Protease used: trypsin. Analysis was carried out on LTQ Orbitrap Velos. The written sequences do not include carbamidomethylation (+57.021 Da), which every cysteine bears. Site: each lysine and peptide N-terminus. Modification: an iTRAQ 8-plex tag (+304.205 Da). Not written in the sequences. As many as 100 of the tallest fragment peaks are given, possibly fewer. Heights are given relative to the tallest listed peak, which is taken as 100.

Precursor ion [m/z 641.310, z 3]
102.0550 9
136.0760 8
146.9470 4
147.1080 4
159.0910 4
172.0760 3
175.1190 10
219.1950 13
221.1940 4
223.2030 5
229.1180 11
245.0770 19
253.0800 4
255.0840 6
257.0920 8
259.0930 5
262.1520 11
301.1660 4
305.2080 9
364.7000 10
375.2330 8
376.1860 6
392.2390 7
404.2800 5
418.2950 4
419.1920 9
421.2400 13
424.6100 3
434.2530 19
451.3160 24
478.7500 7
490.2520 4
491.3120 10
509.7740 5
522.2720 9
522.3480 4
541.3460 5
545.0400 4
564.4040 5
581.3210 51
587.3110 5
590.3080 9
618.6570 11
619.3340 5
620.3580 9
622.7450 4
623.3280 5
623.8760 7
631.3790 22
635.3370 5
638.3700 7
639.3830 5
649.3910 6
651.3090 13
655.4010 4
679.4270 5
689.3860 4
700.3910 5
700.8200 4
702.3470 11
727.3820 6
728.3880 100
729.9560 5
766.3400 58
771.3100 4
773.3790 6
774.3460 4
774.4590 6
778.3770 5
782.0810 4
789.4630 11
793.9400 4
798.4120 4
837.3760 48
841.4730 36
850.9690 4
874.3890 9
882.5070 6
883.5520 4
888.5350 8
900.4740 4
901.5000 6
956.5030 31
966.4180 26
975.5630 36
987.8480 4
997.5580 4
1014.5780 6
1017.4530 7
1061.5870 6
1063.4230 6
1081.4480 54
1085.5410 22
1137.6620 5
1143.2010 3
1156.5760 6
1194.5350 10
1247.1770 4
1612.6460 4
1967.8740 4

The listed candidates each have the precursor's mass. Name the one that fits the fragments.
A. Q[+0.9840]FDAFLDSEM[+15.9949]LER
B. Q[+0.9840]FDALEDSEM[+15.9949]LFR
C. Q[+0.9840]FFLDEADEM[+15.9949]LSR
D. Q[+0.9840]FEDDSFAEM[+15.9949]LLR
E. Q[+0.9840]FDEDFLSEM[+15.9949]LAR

Answer C: Q[+0.9840]FFLDEADEM[+15.9949]LSR. How many b and y ions does each candidate match? 3 for A, 3 for B, 18 for C, 3 for D and 3 for E.

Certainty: secure
Labelled peaks: 102.0550 is E immonium; 175.1190 is y(1)+; 229.1180 is internal LD; 245.0770 is internal DE; 262.1520 is y(2)+; 375.2330 is y(3)+; 376.1860 is internal FLD; 419.1920 is y(7)++; 434.2530 is b(1)+; 522.2720 is y(4)+; 581.3210 is b(2)+; 587.3110 is y(5)-CH4SO+; 651.3090 is y(5)+; 700.3910 is a(3)+; 728.3880 is b(3)+; 766.3400 is y(6)+; 773.3790 is y(7)-CH4SO+; 837.3760 is y(7)+; 841.4730 is b(4)+; 956.5030 is b(5)+; 966.4180 is y(8)+; 1017.4530 is y(9)-CH4SO+; 1063.4230 is y(9)-H2O+; 1081.4480 is y(9)+; 1085.5410 is b(6)+; 1156.5760 is b(7)+; 1194.5350 is y(10)+